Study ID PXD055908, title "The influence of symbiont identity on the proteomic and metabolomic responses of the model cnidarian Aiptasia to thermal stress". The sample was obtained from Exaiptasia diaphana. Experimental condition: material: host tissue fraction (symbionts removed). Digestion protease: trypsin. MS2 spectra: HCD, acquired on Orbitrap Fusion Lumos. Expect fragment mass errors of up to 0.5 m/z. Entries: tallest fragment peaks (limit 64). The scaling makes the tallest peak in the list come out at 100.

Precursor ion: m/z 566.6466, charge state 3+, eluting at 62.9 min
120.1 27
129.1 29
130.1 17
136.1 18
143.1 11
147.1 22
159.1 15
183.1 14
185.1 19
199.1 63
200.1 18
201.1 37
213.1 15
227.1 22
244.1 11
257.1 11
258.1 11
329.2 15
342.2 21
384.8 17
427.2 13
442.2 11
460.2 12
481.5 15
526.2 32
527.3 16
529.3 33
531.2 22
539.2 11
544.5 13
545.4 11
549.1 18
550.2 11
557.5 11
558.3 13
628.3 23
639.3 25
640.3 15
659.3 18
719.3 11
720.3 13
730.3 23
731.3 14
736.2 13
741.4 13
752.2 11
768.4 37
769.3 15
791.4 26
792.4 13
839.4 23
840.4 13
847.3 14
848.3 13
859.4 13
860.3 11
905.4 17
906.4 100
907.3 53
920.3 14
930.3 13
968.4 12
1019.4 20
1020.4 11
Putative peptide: (+57.02)-NRVVLEAEAQAEAIK - 70%
Assignments: 129.1 y1-H2O+, 147.1 y1+, 384.8 b6++, 427.2 b3+, 442.2 y4-H2O+, 460.2 y4+, 526.2 b4+, 531.2 y5+, 639.3 b5+, 659.3 y6+, 720.3 b13++, 730.3 y7+, 731.3 y7+ isotope, 768.4 b6+, 769.3 b6+ isotope, 839.4 b7+, 840.4 b7+ isotope, 859.4 y8+, 968.4 b8+